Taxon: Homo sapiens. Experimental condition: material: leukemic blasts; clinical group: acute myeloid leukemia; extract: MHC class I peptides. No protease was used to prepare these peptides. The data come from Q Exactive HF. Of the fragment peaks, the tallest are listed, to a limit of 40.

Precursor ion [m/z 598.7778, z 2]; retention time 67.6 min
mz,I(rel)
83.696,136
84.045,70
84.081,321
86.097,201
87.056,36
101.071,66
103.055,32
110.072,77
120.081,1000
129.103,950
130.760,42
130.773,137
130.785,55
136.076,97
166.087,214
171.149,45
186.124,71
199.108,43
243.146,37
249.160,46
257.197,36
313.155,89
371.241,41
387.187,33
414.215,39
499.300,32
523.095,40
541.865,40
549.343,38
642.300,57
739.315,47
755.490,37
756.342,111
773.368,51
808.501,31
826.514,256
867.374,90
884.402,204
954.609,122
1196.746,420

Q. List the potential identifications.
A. LYHNNNQFF
Confidence: 99%

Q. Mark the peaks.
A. imm(Q-NH3) = 84.045 | imm(L/I) = 86.097 | imm(N) = 87.056 | imm(Q) = 101.071 | imm(H) = 110.072 | imm(F) = 120.081 | imm(Y) = 136.076 | y1 = 166.087 | a2 = 249.160 | y2 = 313.155 | b3 = 414.215 | b5 = 642.300 | b6-NH3 = 739.315 | b6 = 756.342 | b7-NH3 = 867.374 | b7 = 884.402